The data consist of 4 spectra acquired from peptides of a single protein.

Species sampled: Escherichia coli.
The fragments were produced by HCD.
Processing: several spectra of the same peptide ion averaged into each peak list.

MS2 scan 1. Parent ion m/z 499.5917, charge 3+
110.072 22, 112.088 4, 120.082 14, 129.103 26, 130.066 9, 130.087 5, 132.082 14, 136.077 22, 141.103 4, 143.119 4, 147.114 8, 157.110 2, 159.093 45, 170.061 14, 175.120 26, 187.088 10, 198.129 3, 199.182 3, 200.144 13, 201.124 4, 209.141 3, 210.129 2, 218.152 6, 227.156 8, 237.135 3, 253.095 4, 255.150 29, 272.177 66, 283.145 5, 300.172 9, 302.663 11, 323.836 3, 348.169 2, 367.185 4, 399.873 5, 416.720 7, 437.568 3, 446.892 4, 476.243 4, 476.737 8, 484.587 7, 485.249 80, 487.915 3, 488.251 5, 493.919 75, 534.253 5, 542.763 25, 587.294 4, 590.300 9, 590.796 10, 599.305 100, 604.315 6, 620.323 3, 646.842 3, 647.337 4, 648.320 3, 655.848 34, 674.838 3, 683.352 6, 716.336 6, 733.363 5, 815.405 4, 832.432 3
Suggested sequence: WILDHVEGSRER
Certainty: almost certain
Ions assigned:
mz,ion
110.072,Imm-H
112.088,Imm-R-NH3
157.110,y1-H2O
159.093,Imm-W
175.120,y1
209.141,internal HV-CO
237.135,internal HV
253.095,internal DH
272.177,a2
300.172,b2
302.663,y5 2+
367.185,y6 2+
399.873,y10 3+
416.720,y7 2+
437.568,y11 3+
476.243,y8-H2O 2+
476.737,y8-NH3 2+
485.249,y8 2+
493.919,precursor-NH3 3+
534.253,y9-NH3 2+
542.763,y9 2+
587.294,y5-NH3
590.300,y10-H2O 2+
590.796,y10-NH3 2+
599.305,y10 2+
604.315,y5
646.842,y11-H2O 2+
647.337,b5-H2O
655.848,y11 2+
716.336,y6-NH3
733.363,y6
815.405,y7-NH3
832.432,y7

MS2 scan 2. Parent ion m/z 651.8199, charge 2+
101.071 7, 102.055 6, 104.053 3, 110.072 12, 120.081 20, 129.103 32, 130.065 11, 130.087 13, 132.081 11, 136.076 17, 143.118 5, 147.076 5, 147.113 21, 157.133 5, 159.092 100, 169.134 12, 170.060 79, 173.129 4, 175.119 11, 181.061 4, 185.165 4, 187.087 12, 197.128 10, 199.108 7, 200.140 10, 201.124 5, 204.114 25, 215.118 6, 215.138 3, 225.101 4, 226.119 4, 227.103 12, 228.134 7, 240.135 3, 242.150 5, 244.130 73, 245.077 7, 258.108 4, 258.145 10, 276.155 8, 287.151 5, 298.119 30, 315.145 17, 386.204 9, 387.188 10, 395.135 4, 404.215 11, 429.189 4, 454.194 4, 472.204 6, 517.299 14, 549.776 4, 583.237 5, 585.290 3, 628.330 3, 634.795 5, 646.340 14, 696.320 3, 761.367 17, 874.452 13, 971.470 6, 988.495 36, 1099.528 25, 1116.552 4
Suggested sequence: WQNLDELQEK
Certainty: almost certain
Ions assigned:
mz,ion
101.071,Imm-Q
102.055,Imm-E
129.103,y1-H2O
130.087,y1-NH3
147.113,y1
159.092,Imm-W
200.140,internal NL-CO
228.134,internal NL
242.150,internal LQ
245.077,internal DE
258.108,internal QE
258.145,y2-H2O
276.155,y2
287.151,a2
298.119,b2-NH3
315.145,b2
386.204,y3-H2O
387.188,y3-NH3
404.215,y3
429.189,b3
472.204,internal NLDE
517.299,y4
549.776,y9-H2O 2+
628.330,y5-H2O
646.340,y5
761.367,y6
874.452,y7
971.470,y8-NH3
988.495,y8
1099.528,y9-NH3
1116.552,y9

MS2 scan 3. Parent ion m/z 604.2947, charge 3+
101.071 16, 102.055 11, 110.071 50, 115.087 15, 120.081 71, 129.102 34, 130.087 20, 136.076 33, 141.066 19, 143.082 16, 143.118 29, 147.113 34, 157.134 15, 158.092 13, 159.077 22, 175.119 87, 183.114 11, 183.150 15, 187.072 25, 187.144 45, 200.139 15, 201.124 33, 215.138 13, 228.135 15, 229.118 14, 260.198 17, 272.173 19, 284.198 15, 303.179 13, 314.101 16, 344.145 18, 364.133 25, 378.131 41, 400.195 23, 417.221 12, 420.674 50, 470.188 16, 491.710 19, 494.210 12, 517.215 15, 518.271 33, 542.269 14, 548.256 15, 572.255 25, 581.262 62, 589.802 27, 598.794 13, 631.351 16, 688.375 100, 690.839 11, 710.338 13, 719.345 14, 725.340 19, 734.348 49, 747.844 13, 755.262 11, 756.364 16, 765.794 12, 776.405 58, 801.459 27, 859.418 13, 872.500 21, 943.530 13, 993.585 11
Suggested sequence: ADISSDQIAAIGITNQR, carrying a potassium ion in place of a proton (+37.956 Da) at an undetermined site
Certainty: almost certain
Ions assigned:
mz,ion
101.071,Imm-Q
158.092,y1-NH3
159.077,a2
175.119,y1
187.072,b2
284.198,internal IGI
303.179,y2
400.195,y3-NH3
417.221,y3
518.271,y4
542.269,y15 3+
631.351,y5
688.375,y6
747.844,y14-NH3 2+
755.262,b7
756.364,y14 2+
801.459,y7
872.500,y8
943.530,y9

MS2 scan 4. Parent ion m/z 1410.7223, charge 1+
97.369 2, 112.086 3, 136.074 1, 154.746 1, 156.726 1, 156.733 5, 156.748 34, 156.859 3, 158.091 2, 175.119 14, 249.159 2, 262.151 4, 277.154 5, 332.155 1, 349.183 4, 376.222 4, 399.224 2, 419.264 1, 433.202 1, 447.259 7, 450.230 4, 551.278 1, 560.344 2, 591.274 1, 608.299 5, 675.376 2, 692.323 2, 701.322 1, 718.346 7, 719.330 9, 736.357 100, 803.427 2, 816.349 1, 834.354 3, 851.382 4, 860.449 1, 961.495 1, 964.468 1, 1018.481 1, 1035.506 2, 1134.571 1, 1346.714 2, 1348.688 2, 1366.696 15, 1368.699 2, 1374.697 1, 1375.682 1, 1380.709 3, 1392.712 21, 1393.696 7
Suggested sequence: YIVALDQGTTSSR
Certainty: almost certain
Ions assigned:
mz,ion
112.086,Imm-R-NH3
136.074,Imm-Y
175.119,y1
249.159,a2
262.151,y2
277.154,b2
349.183,y3
376.222,b3
399.224,internal VALD
419.264,a4
447.259,b4
450.230,y4
551.278,y5
560.344,b5
591.274,y6-NH3
608.299,y6
675.376,b6
718.346,y7-H2O
719.330,y7-NH3
736.357,y7
803.427,b7
834.354,y8-NH3
851.382,y8
860.449,b8
961.495,b9
964.468,y9
1018.481,y10-NH3
1035.506,y10
1134.571,y11
1392.712,precursor-H2O
1393.696,precursor-NH3

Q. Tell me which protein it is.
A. Glycerol kinase (glpK, P0A6F3).

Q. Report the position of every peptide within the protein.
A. YIVALDQGTTSSR (6-18), ADISSDQIAAIGITNQR (68-84), WILDHVEGSRER (144-155), WQNLDELQEK (455-464).

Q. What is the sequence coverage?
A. Together they cover 52 out of 502 residues (10%).